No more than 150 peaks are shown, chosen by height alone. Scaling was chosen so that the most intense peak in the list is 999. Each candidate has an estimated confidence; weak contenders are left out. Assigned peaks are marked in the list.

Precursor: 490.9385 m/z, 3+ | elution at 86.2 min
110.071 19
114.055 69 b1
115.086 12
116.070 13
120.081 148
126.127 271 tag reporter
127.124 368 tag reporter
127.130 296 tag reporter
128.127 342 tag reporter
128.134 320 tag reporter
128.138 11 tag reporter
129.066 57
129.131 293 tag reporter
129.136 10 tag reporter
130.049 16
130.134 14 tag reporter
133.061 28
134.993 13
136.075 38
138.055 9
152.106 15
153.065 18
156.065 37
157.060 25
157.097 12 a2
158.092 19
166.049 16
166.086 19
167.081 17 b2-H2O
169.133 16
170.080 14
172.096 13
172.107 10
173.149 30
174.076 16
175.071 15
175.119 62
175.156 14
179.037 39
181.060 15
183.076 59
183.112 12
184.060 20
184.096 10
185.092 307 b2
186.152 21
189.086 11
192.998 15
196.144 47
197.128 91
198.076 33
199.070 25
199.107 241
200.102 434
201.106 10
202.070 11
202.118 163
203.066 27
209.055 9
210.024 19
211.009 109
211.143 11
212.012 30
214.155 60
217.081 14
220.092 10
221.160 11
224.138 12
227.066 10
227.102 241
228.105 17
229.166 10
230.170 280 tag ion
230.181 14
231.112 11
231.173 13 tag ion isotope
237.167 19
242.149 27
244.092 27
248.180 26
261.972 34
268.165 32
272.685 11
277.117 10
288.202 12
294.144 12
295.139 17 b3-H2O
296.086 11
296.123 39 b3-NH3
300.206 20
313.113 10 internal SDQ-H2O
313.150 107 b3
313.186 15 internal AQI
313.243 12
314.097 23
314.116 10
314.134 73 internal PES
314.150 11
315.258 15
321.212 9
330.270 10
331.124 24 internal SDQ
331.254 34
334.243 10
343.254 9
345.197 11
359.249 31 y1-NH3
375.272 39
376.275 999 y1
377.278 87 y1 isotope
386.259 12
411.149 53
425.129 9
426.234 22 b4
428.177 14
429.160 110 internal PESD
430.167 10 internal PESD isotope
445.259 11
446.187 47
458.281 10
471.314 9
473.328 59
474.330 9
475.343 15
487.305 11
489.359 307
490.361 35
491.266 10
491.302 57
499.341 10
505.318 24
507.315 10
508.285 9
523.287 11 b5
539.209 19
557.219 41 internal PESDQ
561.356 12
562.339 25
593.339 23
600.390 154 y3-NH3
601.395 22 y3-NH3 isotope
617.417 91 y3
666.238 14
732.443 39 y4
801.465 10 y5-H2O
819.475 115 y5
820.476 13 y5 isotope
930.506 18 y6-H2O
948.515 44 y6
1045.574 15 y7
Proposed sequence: [Acetyl]-AAQIPESDQIK[TMT6plex]
Est. probability: 99%
Not ruled out: nothing close
PTMs: acetylation on the N-terminus and a TMT 6/10/11-plex tag on K11
Calculated monoisotopic mass: 1469.7929 Da
Precursor mass error: +0.5 ppm
Cleavages seen: 9 of 10
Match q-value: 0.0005
Protein: Mitochondrial import inner membrane translocase subunit Tim9 (TIMM9, Q9Y5J7)
Protein positions: 2-12
Organism: Homo sapiens
Neutral mass: 1469.794 Da
Order not fixed by the main ion series: Q9-I10

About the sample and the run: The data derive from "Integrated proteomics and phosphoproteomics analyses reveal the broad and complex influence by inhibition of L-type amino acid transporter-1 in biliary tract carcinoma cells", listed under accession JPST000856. The sample under study is from Homo sapiens. Conditions of this sample: strain: HuCCT1; material: biliary tract cancer cells; extract: whole proteome. The digest was prepared with trypsin. Instrument: Q Exactive.